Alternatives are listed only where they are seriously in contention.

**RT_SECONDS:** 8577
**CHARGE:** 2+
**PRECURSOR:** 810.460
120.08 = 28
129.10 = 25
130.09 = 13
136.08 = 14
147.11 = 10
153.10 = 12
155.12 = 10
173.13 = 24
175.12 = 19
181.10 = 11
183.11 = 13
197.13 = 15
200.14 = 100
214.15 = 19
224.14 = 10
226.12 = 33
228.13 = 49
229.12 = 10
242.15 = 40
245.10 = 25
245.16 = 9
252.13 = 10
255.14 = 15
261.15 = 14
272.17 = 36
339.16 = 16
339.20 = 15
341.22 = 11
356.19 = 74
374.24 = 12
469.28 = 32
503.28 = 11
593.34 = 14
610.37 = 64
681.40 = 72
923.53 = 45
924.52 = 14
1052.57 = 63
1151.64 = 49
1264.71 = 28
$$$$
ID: NIQLVELEAPQLPR
Estimated confidence: very strong
Formula: C72H122N20O22 | Calculated mass: 1618.9043 Da | Explained intensity: 74% | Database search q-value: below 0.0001 | Protein: Lipoprotein (metQ, B4F246) | Neutral mass: 1618.905 Da
Peak assignments:
y1 175.12
y2 272.17
y5 610.37
y6 681.40
y8 923.53
y9 1052.57
y10 1151.64
y11 1264.71
b2 228.13
b3 356.19
b4 469.28
y2-NH3 255.14
y5-NH3 593.34
b3-NH3 339.16
a2 200.14
IQ-CO internal 214.15
PQ internal 226.12
VE internal 229.12
IQ internal 242.15
PQL internal 339.20
QLV internal 341.22

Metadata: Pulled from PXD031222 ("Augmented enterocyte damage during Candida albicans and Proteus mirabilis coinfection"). The study covers Candida albicans and Proteus mirabilis HI4320. Sample details: strain: HI4320; medium: KBM cell culture medium; treatment: none (unconditioned medium); time: 5 h. Protease used: trypsin. The peptides were measured on Q Exactive HF.